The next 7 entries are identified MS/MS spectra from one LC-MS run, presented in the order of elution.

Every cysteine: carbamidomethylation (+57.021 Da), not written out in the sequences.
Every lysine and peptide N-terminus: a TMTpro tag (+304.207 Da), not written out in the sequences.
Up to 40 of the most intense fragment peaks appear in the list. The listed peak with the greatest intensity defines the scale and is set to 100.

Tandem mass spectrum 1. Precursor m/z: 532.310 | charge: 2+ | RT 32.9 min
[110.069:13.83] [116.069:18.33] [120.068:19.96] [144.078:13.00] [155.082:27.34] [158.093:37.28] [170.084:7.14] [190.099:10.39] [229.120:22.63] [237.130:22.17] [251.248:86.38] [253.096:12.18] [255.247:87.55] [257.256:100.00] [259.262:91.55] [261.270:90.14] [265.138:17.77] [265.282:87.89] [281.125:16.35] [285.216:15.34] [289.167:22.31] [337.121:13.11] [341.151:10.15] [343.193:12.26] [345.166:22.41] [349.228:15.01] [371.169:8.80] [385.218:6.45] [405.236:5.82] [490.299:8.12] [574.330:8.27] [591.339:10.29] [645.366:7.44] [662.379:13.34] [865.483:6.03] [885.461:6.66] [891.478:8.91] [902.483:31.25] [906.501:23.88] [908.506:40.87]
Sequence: NATAVAGR
Certainty: strong, 90%
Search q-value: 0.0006
Measured neutral mass: 1062.605 Da
Interpreted peaks:
m/z 574.33: y6
m/z 645.37: y7
m/z 490.30: b2
m/z 591.34: b3
m/z 662.38: b4
m/z 158.09: y1-NH3
m/z 385.22: y4-NH3

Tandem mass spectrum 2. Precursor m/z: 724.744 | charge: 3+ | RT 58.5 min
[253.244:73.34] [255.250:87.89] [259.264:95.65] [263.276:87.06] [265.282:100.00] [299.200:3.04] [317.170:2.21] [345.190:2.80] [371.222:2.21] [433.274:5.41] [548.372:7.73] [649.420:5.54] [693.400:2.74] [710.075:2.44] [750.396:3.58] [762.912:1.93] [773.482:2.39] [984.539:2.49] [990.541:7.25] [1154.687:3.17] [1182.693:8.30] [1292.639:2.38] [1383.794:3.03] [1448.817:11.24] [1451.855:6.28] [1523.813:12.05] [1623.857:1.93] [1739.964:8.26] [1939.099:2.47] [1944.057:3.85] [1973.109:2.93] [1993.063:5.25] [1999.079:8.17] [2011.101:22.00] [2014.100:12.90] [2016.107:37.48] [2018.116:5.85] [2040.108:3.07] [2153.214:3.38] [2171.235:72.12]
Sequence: QSTEKPEDTPK
Certainty: strong, 90%
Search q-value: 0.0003
Measured neutral mass: 2171.210 Da
Interpreted peaks:
m/z 548.37: y2
m/z 649.42: y3
m/z 990.54: y6
m/z 1739.96: y10
m/z 433.27: b1
m/z 750.40: b4
m/z 1182.69: b5
m/z 1523.81: b8

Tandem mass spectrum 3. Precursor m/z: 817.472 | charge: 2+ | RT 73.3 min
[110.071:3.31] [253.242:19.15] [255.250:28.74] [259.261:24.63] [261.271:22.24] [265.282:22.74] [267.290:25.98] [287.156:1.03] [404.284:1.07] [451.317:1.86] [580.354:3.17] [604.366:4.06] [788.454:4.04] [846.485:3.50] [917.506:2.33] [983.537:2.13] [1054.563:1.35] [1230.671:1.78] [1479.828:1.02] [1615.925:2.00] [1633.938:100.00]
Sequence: VAEIEHAEK
Certainty: strong, 90%
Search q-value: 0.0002
Measured neutral mass: 1632.929 Da
Interpreted peaks:
m/z 451.32: y1
m/z 580.35: y2
m/z 788.45: y4
m/z 917.51: y5
m/z 1230.67: y8
m/z 404.28: b1
m/z 604.37: b3
m/z 846.49: b5
m/z 983.54: b6
m/z 1633.94: p
m/z 110.07: Imm-H

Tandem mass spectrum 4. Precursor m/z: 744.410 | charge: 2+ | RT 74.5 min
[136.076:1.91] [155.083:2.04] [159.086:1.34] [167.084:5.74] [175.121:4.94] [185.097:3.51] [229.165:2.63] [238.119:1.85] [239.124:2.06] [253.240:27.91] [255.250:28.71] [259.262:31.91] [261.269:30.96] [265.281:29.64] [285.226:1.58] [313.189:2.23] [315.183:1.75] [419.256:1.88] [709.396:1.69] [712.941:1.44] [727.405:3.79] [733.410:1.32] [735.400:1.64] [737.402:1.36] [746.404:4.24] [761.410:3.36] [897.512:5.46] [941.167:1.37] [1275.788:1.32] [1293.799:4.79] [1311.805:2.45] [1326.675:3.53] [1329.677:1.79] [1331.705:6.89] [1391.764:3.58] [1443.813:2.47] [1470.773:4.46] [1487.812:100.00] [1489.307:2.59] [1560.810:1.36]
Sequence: NGDGLPSAVTPR
Certainty: strong, 90%
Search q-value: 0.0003
Measured neutral mass: 1486.805 Da
Interpreted peaks:
m/z 175.12: y1
m/z 727.41: y7
m/z 897.51: y9
m/z 419.26: b1
m/z 761.41: b5
m/z 709.40: y7-H2O
m/z 733.41: a5
m/z 735.40: p-H2O++
m/z 1487.81: p

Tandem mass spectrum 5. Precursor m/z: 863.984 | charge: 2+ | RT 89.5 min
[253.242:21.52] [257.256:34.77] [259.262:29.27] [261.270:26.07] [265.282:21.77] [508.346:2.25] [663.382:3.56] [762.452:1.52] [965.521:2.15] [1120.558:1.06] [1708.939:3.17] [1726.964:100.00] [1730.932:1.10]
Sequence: CVVVGDDAVGK
Certainty: strong, 90%
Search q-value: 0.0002
Measured neutral mass: 1725.953 Da
Interpreted peaks:
m/z 508.35: y2
m/z 965.52: y7
m/z 663.38: b3
m/z 762.45: b4
m/z 1120.56: b8
m/z 1726.96: p

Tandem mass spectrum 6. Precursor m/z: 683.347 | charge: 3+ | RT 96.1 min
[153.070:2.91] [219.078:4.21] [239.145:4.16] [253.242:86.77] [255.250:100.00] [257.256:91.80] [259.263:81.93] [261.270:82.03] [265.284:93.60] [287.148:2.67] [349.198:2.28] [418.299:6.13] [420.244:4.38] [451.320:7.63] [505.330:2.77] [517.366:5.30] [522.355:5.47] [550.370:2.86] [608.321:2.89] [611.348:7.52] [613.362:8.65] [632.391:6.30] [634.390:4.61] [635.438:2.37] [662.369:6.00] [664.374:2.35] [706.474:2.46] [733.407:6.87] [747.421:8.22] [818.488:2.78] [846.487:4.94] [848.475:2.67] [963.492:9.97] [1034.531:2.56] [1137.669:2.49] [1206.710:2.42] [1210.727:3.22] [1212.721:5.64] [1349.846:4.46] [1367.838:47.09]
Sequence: LVDDTDAMSNACK
Certainty: strong, 90%
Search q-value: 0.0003
Measured neutral mass: 2047.019 Da
Interpreted peaks:
m/z 451.32: y1
m/z 611.35: y2
m/z 418.30: b1
m/z 517.37: b2
m/z 632.39: b3
m/z 747.42: b4
m/z 848.48: b5
m/z 963.49: b6
m/z 1034.53: b7
m/z 664.37: y3-H2O

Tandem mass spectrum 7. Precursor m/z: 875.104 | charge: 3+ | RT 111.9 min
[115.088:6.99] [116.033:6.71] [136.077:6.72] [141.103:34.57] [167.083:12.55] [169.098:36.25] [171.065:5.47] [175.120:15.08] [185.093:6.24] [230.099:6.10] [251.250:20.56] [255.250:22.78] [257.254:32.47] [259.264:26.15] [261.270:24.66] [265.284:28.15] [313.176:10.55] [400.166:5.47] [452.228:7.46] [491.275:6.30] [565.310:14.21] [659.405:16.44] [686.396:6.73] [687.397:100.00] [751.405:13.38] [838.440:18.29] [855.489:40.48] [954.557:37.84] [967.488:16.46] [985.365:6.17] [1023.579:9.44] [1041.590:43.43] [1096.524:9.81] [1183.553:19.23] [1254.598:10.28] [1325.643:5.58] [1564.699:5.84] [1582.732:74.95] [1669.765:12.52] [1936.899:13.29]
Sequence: EGPVPAVSPCAASEESSVLYNR
Certainty: very strong, 99%
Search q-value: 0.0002
Measured neutral mass: 2622.290 Da
Interpreted peaks:
m/z 175.12: y1
m/z 452.23: y3
m/z 565.31: y4
m/z 751.41: y6
m/z 838.44: y7
m/z 967.49: y8
m/z 1096.52: y9
m/z 1183.55: y10
m/z 1254.60: y11
m/z 1325.64: y12
m/z 1582.73: y14
m/z 1669.77: y15
m/z 1936.90: y18
m/z 491.28: b2
m/z 687.40: b4
m/z 855.49: b6
m/z 954.56: b7
m/z 1041.59: b8
m/z 1564.70: y14-H2O
m/z 1023.58: b8-H2O
m/z 659.41: a4
m/z 141.10: int(PA-CO)
m/z 167.08: int(SP-H2O)
m/z 169.10: int(PA)
m/z 185.09: int(SP)
m/z 400.17: int(PCAA)
m/z 136.08: Imm-Y

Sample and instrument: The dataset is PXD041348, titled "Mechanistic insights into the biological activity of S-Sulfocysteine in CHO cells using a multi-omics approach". This sample is of Cricetulus griseus origin. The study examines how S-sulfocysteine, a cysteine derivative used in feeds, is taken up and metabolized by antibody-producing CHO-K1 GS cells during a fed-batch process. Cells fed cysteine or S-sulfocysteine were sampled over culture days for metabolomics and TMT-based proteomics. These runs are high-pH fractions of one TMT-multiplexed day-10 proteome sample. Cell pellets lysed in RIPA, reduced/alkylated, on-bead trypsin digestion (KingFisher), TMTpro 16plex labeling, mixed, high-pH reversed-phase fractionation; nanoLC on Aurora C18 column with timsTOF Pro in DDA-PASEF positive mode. Sample conditions: run type: fraction series; strain: CHO-K1 GS; material: cells; extract: tryptic peptides, high pH reversed-phase fraction; fraction: fraction 2. Digest: trypsin. Which instrument? timsTOF Pro.